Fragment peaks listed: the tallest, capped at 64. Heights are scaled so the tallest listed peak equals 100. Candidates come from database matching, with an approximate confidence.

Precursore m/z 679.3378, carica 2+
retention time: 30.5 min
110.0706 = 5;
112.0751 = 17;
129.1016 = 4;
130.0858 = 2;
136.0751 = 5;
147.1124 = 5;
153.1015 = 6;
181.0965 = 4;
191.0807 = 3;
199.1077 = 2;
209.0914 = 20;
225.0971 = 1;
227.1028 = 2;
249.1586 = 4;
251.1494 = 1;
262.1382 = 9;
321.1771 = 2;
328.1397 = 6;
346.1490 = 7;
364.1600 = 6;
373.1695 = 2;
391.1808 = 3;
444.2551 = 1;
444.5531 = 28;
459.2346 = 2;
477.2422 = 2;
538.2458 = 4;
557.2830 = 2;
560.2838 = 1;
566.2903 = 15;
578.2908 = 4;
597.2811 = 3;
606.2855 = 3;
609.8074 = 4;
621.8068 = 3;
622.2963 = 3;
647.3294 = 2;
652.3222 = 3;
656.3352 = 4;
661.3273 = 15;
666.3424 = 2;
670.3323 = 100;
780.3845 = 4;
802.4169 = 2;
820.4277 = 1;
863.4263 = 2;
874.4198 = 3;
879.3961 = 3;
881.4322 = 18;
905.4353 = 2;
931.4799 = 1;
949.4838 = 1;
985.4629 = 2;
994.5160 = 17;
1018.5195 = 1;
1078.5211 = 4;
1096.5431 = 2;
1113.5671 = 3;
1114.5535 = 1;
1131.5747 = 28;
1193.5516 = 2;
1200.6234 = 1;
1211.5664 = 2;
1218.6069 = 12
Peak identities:
670.3323,p-H2O^2
1131.5747,y(9)
209.0914,b(2)-H2O
881.4322,y(7)
112.0751,a(1)
994.5160,y(8)
566.2903,y(9)^2
1218.6069,y(10)
262.1382,y(2)
346.1490,b(3)-H2O
364.1600,b(3)
110.0706,imm H
147.1124,y(1)
129.1016,y(1)-H2O
578.2908,b(5)
538.2458,y(4)
609.8074,y(10)^2
1078.5211,b(9)-H2O
780.3845,y(6)
606.2855,b(10)^2
597.2811,b(10)-H2O^2
391.1808,y(3)
1113.5671,y(9)-H2O
1193.5516,b(10)-H2O
1096.5431,b(9)
459.2346,b(4)-H2O
477.2422,b(4)
1211.5664,b(10)
373.1695,y(3)-H2O
227.1028,b(2)
802.4169,b(7)-H2O
666.3424,y(5)
130.0858,y(1)-NH3
199.1077,a(2)
557.2830,y(9)-H2O^2
863.4263,y(7)-H2O
225.0971,int SH
949.4838,b(8)-H2O
251.1494,int HL
560.2838,b(5)-H2O
1114.5535,y(9)-NH3
820.4277,b(7)
Assignment: [+42.0106]-PSHLTNKFEDK
Est. probability: 99%
Modifications: acetylation on the N-terminus
Calculated monoisotopic mass: 1356.6674 Da
Error: -4.7 ppm
Matched intensity: 76%
From protein: Protein disulfide-isomerase A3 (PDIA3, P30101)
Location: 208-218
Taxon: Homo sapiens
Measured neutral mass: 1356.661 Da

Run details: Source organism: Homo sapiens. The digesting enzyme was trypsin. Fragmentation was carried out by HCD.